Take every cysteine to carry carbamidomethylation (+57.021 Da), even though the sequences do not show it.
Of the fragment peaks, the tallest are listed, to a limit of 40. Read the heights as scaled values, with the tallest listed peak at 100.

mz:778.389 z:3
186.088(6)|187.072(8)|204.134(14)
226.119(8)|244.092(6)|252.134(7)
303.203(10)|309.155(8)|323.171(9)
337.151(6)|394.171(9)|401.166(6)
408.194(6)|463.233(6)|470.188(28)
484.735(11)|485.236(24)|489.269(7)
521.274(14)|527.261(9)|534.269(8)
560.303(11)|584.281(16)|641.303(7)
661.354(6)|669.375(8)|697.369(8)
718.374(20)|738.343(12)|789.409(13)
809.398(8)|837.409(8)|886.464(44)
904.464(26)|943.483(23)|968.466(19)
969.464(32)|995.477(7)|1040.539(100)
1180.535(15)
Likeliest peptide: GEQGPAGPPGFQGLPGPAGTAGEVGK
Assignment confidence: 0.99
Modified residues: none | Calculated monoisotopic mass: 2332.1448 Da | Cleavages seen: 12 of 25 | Protein match: Collagen alpha-2(I) chain (COL1A2, O46392) | Species: Canis lupus
Labelled peaks: 186.088 -> QG internal, 187.072 -> b2+, 204.134 -> y2+, 226.119 -> GPA internal, 252.134 -> GPP internal, 303.203 -> y3+, 309.155 -> GPPG internal, 323.171 -> PAGP internal, 489.269 -> y5+, 527.261 -> PPGFQ internal, 560.303 -> y6+, 584.281 -> PPGFQG internal, 661.354 -> y7+, 718.374 -> y8+, 789.409 -> y9+, 886.464 -> y10+, 943.483 -> y11+, 1040.539 -> y12+, 1180.535 -> b13+

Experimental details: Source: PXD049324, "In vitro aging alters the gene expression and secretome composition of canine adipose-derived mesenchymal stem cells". Sample source (organism): Canis lupus familiaris. The study asks how in vitro aging (serial passaging) of canine adipose-derived mesenchymal stem cells changes their gene expression and secretome. Conditioned serum-free medium was collected from cells of six donors at passages 3 and 6 and analysed by LC-MS/MS proteomics. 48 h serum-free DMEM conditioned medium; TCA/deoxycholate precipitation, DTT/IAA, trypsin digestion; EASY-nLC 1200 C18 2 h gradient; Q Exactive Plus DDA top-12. Sample conditions: strain: adipose-derived mesenchymal stem cells; material: secretome (conditioned culture medium); health: healthy donor; medium: serum-free DMEM low glucose, 48 h; extract: TCA/deoxycholate protein precipitation, trypsin digest. Proteolysis was carried out with trypsin. The experiment used Q Exactive Plus as its mass spectrometer.